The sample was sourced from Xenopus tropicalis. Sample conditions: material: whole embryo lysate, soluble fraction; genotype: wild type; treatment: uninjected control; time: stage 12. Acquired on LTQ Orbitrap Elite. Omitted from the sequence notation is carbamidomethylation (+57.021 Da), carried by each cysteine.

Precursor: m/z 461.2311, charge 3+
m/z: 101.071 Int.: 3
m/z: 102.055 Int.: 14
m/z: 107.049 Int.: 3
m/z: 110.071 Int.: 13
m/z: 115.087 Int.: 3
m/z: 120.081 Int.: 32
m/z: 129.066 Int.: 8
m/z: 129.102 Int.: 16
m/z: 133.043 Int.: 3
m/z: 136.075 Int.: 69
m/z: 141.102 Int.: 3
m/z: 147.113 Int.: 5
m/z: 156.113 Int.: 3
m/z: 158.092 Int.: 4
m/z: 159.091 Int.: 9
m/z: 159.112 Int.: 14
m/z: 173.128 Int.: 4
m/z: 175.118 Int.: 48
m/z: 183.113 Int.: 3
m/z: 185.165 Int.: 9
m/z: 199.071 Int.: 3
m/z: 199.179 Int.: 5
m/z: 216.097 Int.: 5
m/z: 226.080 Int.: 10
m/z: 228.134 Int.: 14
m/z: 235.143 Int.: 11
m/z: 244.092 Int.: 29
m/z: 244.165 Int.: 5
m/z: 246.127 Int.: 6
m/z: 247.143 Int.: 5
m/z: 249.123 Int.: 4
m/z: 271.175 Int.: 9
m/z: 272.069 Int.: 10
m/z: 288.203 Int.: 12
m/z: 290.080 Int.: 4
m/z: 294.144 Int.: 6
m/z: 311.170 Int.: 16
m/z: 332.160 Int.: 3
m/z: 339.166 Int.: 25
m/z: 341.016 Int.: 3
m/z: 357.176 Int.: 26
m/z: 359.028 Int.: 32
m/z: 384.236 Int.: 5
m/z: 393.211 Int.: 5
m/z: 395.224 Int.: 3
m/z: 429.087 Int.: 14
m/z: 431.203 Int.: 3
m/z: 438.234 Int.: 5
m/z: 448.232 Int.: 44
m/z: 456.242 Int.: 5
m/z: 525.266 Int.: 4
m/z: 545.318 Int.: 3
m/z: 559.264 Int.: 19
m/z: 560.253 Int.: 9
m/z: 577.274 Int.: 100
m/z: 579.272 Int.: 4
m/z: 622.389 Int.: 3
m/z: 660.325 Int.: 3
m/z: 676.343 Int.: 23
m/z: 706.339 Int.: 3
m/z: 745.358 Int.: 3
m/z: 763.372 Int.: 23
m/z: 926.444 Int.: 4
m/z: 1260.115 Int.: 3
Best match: ENIVYSVECLR (prob. 99%)
Mods: only the fixed ones
Precursor neutral mass: 1380.671 Da
Identified fragments:
* 102.055 = a1
* 133.043 = Imm-C(cam)
* 136.075 = Imm-Y
* 158.092 = y1-NH3
* 175.118 = y1
* 216.097 = a2
* 226.080 = b2-H2O
* 228.134 = int. NI
* 244.092 = b2
* 271.175 = y2-NH3
* 272.069 = int. EC-H2O
* 288.203 = y2
* 290.080 = int. EC
* 339.166 = b3-H2O
* 357.176 = b3
* 431.203 = y3-NH3
* 438.234 = b4-H2O
* 448.232 = y3
* 456.242 = b4
* 559.264 = y4-H2O
* 560.253 = y4-NH3
* 577.274 = y4
* 676.343 = y5
* 706.339 = b6
* 745.358 = y6-H2O
* 763.372 = y6
* 926.444 = y7